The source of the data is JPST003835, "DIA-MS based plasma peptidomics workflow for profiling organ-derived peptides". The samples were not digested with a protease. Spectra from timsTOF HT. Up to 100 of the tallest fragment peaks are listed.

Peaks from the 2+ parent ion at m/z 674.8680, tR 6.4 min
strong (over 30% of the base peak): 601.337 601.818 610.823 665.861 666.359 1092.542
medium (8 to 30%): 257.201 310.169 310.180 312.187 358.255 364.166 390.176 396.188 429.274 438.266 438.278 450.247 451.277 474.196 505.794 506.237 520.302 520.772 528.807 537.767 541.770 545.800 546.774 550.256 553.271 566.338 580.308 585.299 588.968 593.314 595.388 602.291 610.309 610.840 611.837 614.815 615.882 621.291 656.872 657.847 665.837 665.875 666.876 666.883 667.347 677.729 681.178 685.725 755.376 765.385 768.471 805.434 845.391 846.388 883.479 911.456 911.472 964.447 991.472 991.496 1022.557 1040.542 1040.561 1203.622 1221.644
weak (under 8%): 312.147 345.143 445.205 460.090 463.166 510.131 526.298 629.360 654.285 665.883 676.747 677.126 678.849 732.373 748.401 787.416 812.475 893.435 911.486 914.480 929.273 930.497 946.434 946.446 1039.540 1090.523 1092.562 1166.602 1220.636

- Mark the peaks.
  y2 310.18, y3 438.27, y6 805.43, y8 991.50, y9 1092.54, y9^2 546.77, y10 1220.64, y10^2 610.82, b2 257.20, b6 601.34, b7 748.40, b8 911.46, b9 1039.54, b10^2 601.82, y9-18^2 537.77, y10-17 1203.62, b5-18 526.30, b9-17 1022.56, b10-17^2 593.31, parent-18^2 665.86, parent-17^2 666.36, internal TGEG 345.14, b9 M+1 1040.54, y10 M+1 1221.64

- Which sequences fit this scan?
  KKTGEGFYKYK
Estimated confidence: secure

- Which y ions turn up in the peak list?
  y2, y3, y6, y8, y9 and y10.

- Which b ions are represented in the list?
  b2, b6, b7, b8, b9 and b10.

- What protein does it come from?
  Hydroxyacyl-coenzyme A dehydrogenase, mitochondrial (Hadh, Q61425), residues 304 to 314.

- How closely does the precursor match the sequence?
  The error is +2.0 ppm, given a calculated m/z of 674.8666.